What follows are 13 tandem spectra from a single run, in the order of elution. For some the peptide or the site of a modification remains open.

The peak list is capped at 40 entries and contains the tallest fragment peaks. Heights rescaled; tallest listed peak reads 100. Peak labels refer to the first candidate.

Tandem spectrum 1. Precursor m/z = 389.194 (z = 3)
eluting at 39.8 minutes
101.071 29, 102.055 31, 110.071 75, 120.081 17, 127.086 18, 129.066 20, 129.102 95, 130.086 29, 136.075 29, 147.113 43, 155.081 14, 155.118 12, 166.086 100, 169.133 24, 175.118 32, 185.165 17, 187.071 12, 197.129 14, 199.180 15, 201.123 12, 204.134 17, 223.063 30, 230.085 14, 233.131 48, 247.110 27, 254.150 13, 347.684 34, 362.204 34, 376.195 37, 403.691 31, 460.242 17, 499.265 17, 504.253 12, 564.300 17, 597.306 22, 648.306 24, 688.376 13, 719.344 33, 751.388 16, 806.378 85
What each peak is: 147.113 [y1], 204.134 [y2], 362.204 [y4], 499.265 [y5], 719.344 [y7], 806.378 [y8], 403.691 [y8^2], 460.242 [y9^2], 247.110 [b2], 504.253 [b5], 129.102 [y1-H2O], 130.086 [y1-NH3], 110.071 [imm H], 136.075 [imm Y]
Plausible peptides:
* VM[Oxidation]ISGYHGTGK - 99%
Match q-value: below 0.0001

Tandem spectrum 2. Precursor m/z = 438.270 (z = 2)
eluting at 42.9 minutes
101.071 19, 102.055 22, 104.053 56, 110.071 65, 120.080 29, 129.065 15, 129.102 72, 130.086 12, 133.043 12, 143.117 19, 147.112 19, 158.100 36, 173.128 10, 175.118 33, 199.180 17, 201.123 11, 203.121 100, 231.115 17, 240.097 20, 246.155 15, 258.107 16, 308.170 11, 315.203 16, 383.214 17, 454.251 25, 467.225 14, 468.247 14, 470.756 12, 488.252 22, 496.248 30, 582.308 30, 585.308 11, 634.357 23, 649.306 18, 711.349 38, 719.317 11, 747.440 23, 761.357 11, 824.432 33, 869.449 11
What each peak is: 147.112 [y1], 315.203 [y3], 634.357 [y6], 747.440 [y7], 129.102 [y1-H2O], 130.086 [y1-NH3], 201.123 [y2-NH3], 120.080 [imm F]
Plausible peptides:
* KLAFTPAK - 85%
* another sequence or form - 15%
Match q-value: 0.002

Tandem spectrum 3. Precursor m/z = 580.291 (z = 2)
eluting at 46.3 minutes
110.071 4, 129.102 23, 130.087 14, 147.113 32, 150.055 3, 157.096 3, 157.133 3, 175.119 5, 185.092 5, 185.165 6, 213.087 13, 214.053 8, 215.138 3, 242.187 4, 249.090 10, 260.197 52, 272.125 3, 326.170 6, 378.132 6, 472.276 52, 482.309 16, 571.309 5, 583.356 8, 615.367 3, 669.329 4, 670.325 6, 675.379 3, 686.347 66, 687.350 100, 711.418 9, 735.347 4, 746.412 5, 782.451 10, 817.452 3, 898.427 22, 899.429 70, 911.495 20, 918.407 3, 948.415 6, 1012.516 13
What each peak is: 175.119 [y1], 482.309 [y4], 583.356 [y5], 711.418 [y6], 782.451 [y7], 911.495 [y8], 249.090 [b2], 378.132 [b3], 185.092 [b2-CH4SO]
Plausible peptides:
* TM[Oxidation]EAQTPPIR - 90%
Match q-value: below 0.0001

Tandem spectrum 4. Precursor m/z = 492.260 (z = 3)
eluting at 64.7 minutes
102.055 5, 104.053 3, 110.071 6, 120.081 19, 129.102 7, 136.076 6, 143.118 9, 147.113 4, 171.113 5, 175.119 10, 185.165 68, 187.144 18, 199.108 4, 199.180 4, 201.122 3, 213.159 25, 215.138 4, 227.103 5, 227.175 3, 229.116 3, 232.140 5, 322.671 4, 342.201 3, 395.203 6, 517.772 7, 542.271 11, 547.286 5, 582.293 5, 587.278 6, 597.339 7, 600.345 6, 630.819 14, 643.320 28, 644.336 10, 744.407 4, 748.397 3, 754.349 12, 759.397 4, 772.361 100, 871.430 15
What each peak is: 175.119 [y1], 547.286 [y5], 644.336 [y6], 322.671 [y6^2], 597.339 [b5], 744.407 [b6], 102.055 [imm E], 120.081 [imm F]
Plausible peptides:
* RTLPEFSPGDTVR - 90%
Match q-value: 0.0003
Likely also present: LVETFYGR (2+, m/z 492.76): 213.159 [b2], 232.140 [y2], 342.201 [b3], 395.203 [y3], 542.271 [y4], 643.320 [y5], 772.361 [y6], 871.430 [y7]

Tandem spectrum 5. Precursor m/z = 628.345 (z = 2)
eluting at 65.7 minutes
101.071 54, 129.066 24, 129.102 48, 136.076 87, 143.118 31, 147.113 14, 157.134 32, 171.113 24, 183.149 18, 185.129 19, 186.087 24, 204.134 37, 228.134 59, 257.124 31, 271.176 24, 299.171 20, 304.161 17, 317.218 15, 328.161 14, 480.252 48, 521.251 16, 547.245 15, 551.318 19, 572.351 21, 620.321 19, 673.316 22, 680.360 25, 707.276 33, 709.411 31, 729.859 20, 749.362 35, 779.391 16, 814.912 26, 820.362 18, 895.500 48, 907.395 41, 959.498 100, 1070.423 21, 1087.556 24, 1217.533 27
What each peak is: 572.351 [y6], 709.411 [y7], 186.087 [b2], 271.176 [y2-NH3], 101.071 [imm Q]
Plausible peptides:
* GQTFLHGGLGIR - 70%
* another sequence or form - 30%
Likely also present: AGQAVLKDGDSYEYAIGK (3+, m/z 628.98): 129.066 [b2], 147.113 [y1], 204.134 [y2], 257.124 [b3], 317.218 [y3], 328.161 [b4], 551.318 [y5], 680.360 [y6], 1217.533 [y11]

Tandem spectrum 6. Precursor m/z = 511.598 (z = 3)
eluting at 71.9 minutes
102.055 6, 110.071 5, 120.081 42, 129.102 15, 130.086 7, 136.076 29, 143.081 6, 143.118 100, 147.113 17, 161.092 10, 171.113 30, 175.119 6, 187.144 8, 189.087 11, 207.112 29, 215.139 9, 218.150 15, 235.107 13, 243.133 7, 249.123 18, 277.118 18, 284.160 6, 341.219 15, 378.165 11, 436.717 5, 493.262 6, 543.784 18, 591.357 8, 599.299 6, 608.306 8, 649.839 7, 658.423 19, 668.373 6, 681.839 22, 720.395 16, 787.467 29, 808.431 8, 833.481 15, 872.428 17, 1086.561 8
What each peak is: 147.113 [y1], 218.150 [y2], 668.373 [y6], 872.428 [y8], 436.717 [y8^2], 493.262 [y9^2], 1086.561 [y10], 543.784 [y10^2], 608.306 [y11^2], 681.839 [y12^2], 171.113 [b2], 129.102 [y1-H2O], 130.086 [y1-NH3], 808.431 [y8-CH4SO], 599.299 [y11-H2O^2], 649.839 [y12-CH4SO^2], 143.118 [a2], 187.144 [internal TL-CO], 215.139 [internal TL], 249.123 [internal FE-CO], 277.118 [internal FE], 378.165 [internal FET], 102.055 [imm E], 110.071 [imm H], 120.081 [imm F]
Plausible peptides:
* AVFETLGM[Oxidation]HDVVAK - 99%
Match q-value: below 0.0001

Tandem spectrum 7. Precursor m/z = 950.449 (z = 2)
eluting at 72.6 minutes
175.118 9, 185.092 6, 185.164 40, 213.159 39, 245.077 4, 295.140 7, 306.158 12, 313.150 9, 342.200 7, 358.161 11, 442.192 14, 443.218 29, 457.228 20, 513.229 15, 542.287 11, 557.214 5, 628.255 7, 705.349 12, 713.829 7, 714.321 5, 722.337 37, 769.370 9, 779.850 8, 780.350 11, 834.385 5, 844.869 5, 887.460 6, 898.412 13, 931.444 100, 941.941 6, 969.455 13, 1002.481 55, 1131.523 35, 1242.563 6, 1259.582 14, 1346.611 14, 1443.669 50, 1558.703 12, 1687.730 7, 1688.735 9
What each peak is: 175.118 [y1], 306.158 [y2], 443.218 [y3], 542.287 [y4], 705.349 [y5], 834.385 [y6], 931.444 [y7], 1002.481 [y8], 1131.523 [y9], 1259.582 [y10], 1346.611 [y11], 1443.669 [y12], 722.337 [y12^2], 1558.703 [y13], 779.850 [y13^2], 1687.730 [y14], 213.159 [b2], 342.200 [b3], 457.228 [b4], 769.370 [b7], 898.412 [b8], 969.455 [b9], 1242.563 [y10-NH3], 713.829 [y12-NH3^2], 185.164 [a2], 941.941 [p-NH3^2], 185.092 [internal PS], 245.077 [internal ED], 295.140 [internal PSQ-H2O], 313.150 [internal PSQ], 358.161 [internal LED], 442.192 [internal PSQE], 513.229 [internal PSQEA], 780.350 [y13^2 13C], 1688.735 [y14 13C]
Plausible peptides:
* VLEDPSQEAPEYVHMR - 99%
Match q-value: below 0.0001

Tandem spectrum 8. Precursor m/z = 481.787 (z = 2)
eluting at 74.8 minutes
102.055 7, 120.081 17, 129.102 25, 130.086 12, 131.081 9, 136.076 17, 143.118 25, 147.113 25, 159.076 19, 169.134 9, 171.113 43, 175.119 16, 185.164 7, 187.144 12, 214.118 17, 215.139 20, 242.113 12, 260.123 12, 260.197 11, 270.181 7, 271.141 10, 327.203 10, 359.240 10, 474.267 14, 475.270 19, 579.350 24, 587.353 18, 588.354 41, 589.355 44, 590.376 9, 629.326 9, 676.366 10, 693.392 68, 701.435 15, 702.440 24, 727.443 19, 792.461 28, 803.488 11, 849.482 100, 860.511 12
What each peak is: 147.113 [y1], 260.197 [y2], 579.350 [y5], 693.392 [y6], 792.461 [y7], 849.482 [y8], 171.113 [b2], 270.181 [b3], 129.102 [y1-H2O], 130.086 [y1-NH3], 676.366 [y6-NH3], 143.118 [a2], 214.118 [internal VN], 271.141 [internal GVN], 136.076 [imm Y]
Plausible peptides:
* LGVNVGYLK - 99%
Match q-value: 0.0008
Likely also present: TGTIIDAIR (2+, m/z 480.28): 159.076 [b2], 175.119 [y1], 260.123 [b3], 359.240 [y3], 474.267 [y4], 587.353 [y5]

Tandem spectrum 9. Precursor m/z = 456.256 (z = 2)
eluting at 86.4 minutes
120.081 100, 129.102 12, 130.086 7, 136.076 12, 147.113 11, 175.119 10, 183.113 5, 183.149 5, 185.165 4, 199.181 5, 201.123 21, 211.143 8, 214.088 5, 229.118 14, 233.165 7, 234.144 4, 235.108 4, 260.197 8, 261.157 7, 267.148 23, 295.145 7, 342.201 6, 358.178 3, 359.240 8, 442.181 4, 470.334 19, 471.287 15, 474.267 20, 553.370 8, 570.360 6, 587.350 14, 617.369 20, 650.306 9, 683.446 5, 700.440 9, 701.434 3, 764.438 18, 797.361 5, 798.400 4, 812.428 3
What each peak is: 147.113 [y1], 260.197 [y2], 470.334 [y4], 617.369 [y5], 764.438 [y6], 295.145 [b2], 442.181 [b3], 129.102 [y1-H2O], 130.086 [y1-NH3], 553.370 [y5-CH4SO], 700.440 [y6-CH4SO], 267.148 [a2], 183.149 [internal PI-CO], 211.143 [internal PI], 358.178 [internal M[Oxidation]PI], 120.081 [imm F]
Plausible peptides:
* FFM[Oxidation]PILK - 99%
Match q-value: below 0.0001

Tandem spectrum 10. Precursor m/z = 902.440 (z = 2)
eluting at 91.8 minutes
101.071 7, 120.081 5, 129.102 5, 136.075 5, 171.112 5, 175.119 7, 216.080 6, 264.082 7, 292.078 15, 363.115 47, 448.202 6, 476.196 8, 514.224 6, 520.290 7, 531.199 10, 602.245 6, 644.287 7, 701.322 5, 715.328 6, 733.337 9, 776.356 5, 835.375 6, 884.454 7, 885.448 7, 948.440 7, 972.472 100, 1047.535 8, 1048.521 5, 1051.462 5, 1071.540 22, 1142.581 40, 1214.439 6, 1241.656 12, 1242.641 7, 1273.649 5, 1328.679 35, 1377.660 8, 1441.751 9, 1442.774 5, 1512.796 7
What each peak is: 175.119 [y1], 776.356 [y7], 972.472 [y9], 1071.540 [y10], 1142.581 [y11], 1241.656 [y12], 1328.679 [y13], 1441.751 [y14], 1512.796 [y15], 292.078 [b2], 363.115 [b3], 476.196 [b4], 733.337 [b7], 701.322 [y6-H2O], 644.287 [b6-H2O], 715.328 [b7-H2O], 264.082 [a2], 448.202 [a4], 171.112 [internal VA]
Plausible peptides:
* C[Carbamidomethyl]MAISVAVPVGEETANR - 99%
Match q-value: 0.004

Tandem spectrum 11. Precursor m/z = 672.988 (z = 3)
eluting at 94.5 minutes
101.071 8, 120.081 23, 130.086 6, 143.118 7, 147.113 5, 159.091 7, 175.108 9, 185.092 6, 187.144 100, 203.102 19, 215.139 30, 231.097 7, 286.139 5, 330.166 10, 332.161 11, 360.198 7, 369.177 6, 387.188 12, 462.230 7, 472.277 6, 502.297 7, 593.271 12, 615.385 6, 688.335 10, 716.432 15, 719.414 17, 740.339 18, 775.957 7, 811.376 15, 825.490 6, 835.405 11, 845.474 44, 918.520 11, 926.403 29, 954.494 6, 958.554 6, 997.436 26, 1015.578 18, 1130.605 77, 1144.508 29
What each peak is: 360.198 [y3], 688.335 [y6], 835.405 [y7], 231.097 [b2], 203.102 [a2], 101.071 [imm Q], 120.081 [imm F], 159.091 [imm W]
Plausible peptides:
* TEPNGAIWANQFDNVANR - 60%
* another sequence or form - 40%
Likely also present: TIDGIETLANGIK (2+, m/z 672.87): 147.113 [y1], 215.139 [b2], 330.166 [b3], 387.188 [b4], 502.297 [y5], 615.385 [y6], 716.432 [y7], 845.474 [y8], 958.554 [y9], 1015.578 [y10], 1130.605 [y11]

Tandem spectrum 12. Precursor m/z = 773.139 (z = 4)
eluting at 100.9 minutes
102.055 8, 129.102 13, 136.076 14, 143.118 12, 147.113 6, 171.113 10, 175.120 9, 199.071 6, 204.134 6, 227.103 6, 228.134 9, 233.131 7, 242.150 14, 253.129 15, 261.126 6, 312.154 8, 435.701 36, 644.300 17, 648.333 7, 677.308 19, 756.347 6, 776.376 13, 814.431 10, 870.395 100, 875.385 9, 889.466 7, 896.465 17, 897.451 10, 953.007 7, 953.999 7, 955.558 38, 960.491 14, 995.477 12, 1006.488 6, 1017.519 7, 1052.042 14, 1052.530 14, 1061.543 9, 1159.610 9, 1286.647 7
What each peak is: 175.120 [y1], 644.300 [y6], 870.395 [y8], 435.701 [y8^2], 242.150 [b2], 896.465 [b15^2], 953.007 [b16^2], 1017.519 [b17^2], 1006.488 [y18-H2O^2], 1052.042 [b18-H2O^2], 1052.530 [b18-NH3^2], 227.103 [internal PE], 261.126 [internal PY], 102.055 [imm E], 136.076 [imm Y]
Plausible peptides:
* LQLEKEFGDKIETPYLESVPEGPDAER - 90%
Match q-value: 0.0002

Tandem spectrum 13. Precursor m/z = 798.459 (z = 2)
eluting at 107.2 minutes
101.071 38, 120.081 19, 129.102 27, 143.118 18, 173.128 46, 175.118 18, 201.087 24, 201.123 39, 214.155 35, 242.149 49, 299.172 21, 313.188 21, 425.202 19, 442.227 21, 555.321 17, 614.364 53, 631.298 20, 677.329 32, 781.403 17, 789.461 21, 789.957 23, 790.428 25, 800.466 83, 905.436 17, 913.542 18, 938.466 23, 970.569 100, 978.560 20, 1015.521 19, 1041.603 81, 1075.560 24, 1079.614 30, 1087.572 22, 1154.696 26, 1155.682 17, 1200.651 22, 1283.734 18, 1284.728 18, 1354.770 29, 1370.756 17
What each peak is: 175.118 [y1], 614.364 [y5], 800.466 [y7], 913.542 [y8], 970.569 [y9], 1041.603 [y10], 1154.696 [y11], 1283.734 [y12], 1354.770 [y13], 242.149 [b2], 313.188 [b3], 442.227 [b4], 555.321 [b5], 1079.614 [b11], 425.202 [b4-NH3], 101.071 [a1], 214.155 [a2], 789.461 [p-H2O^2], 789.957 [p-NH3^2], 173.128 [internal IS-CO], 201.087 [internal AE], 201.123 [internal IS], 1284.728 [y12 13C]
Plausible peptides:
* QLAELAGISVPTIQR - 99%
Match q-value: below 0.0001
Likely also present: QVAVLTEILPETER (2+, m/z 799.44): 299.172 [b3], 1087.572 [y9], 1200.651 [y10], 1370.756 [y12]

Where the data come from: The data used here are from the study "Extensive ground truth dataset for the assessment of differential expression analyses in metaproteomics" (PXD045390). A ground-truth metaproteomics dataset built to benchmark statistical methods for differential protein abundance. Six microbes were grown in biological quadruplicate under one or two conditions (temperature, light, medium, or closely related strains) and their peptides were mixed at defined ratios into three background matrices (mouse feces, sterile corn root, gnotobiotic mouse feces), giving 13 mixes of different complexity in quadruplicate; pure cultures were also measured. Enzyme: trypsin. Instrument: Orbitrap Exploris 480 (fragmentation by HCD).